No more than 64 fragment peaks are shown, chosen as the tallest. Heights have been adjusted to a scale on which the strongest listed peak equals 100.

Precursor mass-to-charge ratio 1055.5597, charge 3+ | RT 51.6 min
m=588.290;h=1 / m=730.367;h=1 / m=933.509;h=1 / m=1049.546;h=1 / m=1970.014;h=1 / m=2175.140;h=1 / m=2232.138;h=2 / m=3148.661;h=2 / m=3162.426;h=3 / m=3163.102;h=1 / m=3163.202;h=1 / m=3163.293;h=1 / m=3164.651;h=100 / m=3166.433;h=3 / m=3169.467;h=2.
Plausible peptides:
  EAHHIAAFLVEPIQGEAGVYVPDEGFLKK - tentative
Neutral mass: 3163.657 Da
Explained peaks:
m=588.290;h=1 "b5" / m=730.367;h=1 "b7" / m=933.509;h=1 "y8" / m=1049.546;h=1 "prec-H2O 3+" / m=1970.014;h=1 "b19" / m=2175.140;h=1 "y20" / m=2232.138;h=2 "b21" / m=3148.661;h=2 "none" / m=3162.426;h=3 "none" / m=3163.102;h=1 "none" / m=3163.202;h=1 "none" / m=3163.293;h=1 "none" / m=3164.651;h=100 "prec" / m=3166.433;h=3 "none" / m=3169.467;h=2 "none".

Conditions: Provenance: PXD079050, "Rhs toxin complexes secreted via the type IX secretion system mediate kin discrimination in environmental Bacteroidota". The origin of the sample is Chryseobacterium nematophagum. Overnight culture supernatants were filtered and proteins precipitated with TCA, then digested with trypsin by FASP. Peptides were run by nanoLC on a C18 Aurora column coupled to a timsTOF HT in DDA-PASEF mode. Sample conditions: material: culture supernatant (secreted proteins); time: overnight culture; extract: TCA precipitation. Digest: trypsin. Recorded on timsTOF HT.